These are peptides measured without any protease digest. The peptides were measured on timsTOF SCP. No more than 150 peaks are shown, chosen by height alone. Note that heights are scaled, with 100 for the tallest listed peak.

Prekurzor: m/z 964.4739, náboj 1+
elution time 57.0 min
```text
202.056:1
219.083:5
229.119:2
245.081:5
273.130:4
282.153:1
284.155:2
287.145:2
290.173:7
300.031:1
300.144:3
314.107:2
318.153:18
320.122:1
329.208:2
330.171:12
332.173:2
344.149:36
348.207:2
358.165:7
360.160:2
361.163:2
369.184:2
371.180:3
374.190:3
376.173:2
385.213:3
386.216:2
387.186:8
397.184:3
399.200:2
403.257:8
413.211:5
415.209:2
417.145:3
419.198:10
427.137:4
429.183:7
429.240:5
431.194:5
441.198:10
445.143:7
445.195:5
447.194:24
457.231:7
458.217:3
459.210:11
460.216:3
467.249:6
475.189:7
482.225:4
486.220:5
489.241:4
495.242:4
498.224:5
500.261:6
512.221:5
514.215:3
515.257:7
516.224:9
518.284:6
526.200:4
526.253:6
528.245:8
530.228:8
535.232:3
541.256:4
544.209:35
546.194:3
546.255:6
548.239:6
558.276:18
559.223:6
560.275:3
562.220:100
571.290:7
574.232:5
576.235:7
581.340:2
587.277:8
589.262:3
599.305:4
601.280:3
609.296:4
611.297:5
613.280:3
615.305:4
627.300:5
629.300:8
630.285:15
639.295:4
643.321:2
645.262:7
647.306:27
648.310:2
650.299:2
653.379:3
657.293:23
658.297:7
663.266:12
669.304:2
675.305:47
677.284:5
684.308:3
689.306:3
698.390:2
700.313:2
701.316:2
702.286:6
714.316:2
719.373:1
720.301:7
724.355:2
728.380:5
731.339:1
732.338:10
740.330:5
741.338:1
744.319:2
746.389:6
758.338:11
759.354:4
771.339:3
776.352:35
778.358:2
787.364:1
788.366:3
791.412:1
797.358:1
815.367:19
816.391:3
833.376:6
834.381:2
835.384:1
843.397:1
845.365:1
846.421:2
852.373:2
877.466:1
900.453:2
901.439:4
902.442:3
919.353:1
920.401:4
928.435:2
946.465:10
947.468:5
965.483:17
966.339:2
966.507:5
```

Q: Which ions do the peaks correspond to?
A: 219.083 -> b2, 229.119 -> int VE, 245.081 -> int ED, 290.173 -> y3, 318.153 -> b3, 330.171 -> int DIT, 344.149 -> int VED, 358.165 -> int EDI, 360.160 -> int MVE, 387.186 -> int DITG, 403.257 -> y4, 419.198 -> a4, 429.183 -> b4-H2O, 447.194 -> b4, 457.231 -> int VEDI, 459.210 -> int EDIT, 460.216 -> int EDIT isotope, 475.189 -> int MVED, 518.284 -> y5, 544.209 -> b5-H2O, 562.220 -> b5, 647.306 -> a6, 648.310 -> a6 isotope, 657.293 -> b6-H2O, 658.297 -> b6-H2O isotope, 675.305 -> b6, 728.380 -> y7-H2O, 746.389 -> y7, 758.338 -> b7-H2O, 759.354 -> b7-H2O isotope, 776.352 -> b7, 815.367 -> b8-H2O, 833.376 -> b8, 834.381 -> b8 isotope, 835.384 -> b8 2nd isotope, 946.465 -> precursor-H2O, 947.468 -> precursor-H2O isotope

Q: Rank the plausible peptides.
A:
1) SMVEDITGL 99%

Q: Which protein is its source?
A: Desmoplakin (DSP, P15924), residues 2792 to 2800.

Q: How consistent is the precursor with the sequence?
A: +8.6 ppm, based on a calculated m/z of 964.4656.

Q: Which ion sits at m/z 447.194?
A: m/z 447.194 is due to b4, that is, the first 4 residues (SMVE), charge 1+.

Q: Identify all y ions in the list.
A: y3, y4, y5 and y7.